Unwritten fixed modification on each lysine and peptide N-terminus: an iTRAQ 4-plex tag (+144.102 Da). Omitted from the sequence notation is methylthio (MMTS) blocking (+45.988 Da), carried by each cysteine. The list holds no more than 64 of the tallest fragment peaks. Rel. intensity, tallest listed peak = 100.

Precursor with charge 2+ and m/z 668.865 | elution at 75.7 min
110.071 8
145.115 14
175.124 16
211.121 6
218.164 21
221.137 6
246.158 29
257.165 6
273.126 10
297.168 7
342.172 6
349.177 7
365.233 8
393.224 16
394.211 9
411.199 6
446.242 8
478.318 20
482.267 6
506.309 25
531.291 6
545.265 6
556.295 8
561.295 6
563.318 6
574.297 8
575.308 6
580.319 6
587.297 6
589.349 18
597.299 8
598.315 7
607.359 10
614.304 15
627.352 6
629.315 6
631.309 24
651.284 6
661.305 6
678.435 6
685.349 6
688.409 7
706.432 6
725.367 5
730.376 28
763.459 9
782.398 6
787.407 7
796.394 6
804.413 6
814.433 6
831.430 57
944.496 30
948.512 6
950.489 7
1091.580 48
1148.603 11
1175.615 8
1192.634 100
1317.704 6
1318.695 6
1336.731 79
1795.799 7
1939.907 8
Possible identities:
* TFLTVGQGVDR	99%
Monoisotopic mass: 1335.7268 Da | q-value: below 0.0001 | Protein: ADP-L-glycero-D-manno-heptose-6-epimerase (rfaD, A0A2W1KE46) | Location: 309-319 | Taxon: Acidithiobacillus ferrooxidans | Order not fixed by the main ion series: V9-R11
Fragment ions: 218.164 [a1], 246.158 [b1], 365.233 [a2], 393.224 [b2], 446.242 [y4], 478.318 [a3], 506.309 [b3], 574.297 [y5], 589.349 [b4-H2O], 607.359 [b4], 631.309 [y6], 688.409 [b5-H2O], 706.432 [b5], 730.376 [y7], 763.459 [b6], 831.430 [y8], 948.512 [b8], 1091.580 [y10], 1336.731 [prec]

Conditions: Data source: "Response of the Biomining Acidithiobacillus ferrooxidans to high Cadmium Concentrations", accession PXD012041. Species sampled: Acidithiobacillus ferrooxidans ATCC 53993. Sample details: strain: ATCC 53993; material: cells; itraq mix: control (114), adapted to 100 mM CdSO4 (115), 60 min shock in 75 mM CdSO4 (116). The protein sample was treated with trypsin for digestion. Instrument for these spectra: TripleTOF 5600.